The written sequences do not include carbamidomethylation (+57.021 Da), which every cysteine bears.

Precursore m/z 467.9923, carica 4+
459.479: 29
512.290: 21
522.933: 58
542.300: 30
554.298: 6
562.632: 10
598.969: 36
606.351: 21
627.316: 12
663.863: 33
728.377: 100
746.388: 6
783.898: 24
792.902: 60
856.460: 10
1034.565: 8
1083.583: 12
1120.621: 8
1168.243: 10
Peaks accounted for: 512.29 is y4 | 627.32 is y5 | 856.46 is y7 | 1083.58 is y10 | 542.30 is y10^2 | 606.35 is y11^2 | 663.86 is y12^2 | 728.38 is y13^2 | 792.90 is y14^2 | 783.90 is y14-18^2
Sequence: GQVEEDKGGIKTDAFFK
Estimated probability: 0.99
Alternative assignments: none found
Modifications: none; Precursor error: +4.5 ppm; Share of listed intensity explained: 65%; Bonds covered: 8 of 16; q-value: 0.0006; Precursor neutral mass: 1867.940 Da; Residues whose order the peaks leave open: G1-V3, G8-I10, K11-T12, A14-K17

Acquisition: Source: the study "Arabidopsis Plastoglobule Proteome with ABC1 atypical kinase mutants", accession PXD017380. The sample was sourced from Arabidopsis thaliana. Sample conditions: strain: Col-0; time: 2.5 weeks growth; medium: soil, 16 hour photoperiod. The peptides come from proteins digested with trypsin. Data were collected on Q Exactive.